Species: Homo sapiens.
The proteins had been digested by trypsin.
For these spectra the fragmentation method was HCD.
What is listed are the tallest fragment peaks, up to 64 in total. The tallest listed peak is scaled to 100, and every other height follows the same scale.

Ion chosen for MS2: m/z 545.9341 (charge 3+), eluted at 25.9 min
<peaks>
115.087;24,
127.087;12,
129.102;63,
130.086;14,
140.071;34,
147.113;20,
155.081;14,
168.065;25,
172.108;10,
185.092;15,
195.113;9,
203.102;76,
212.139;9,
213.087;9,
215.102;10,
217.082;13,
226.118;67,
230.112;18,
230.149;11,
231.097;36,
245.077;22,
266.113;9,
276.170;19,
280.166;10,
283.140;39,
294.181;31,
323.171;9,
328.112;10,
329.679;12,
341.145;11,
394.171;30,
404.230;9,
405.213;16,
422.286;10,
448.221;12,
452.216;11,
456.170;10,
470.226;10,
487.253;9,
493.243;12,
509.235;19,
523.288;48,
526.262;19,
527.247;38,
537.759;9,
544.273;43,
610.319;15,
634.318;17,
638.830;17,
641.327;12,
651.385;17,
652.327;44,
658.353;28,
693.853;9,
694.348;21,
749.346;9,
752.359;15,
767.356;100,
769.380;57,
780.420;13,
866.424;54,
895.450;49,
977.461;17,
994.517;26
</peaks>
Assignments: [(129.10, "y1-H2O"), (130.09, "y1-NH3"), (147.11, "y1"), (203.10, "a2"), (213.09, "b2-H2O"), (231.10, "b2"), (283.14, "int GPQ"), (404.23, "int QFK"), (610.32, "y10^2"), (638.83, "y11^2"), (651.39, "y5"), (694.35, "y12-H2O^2"), (780.42, "y6"), (895.45, "y7"), (994.52, "y8")]
Candidates: {"TEQ[Deamidated]GPQVDETQFKK": 0.85, "TEQGPQVDETQFKK at M+1": 0.10}
Either deamidation, or the instrument picked a heavier isotope.
Modified residues: deamidation on Q3
Chemical formula: C70H110N18O27
Error: +1.0 ppm
Intensity explained: 28%
Protein's organism: Homo sapiens
Measured neutral mass: 1634.780 Da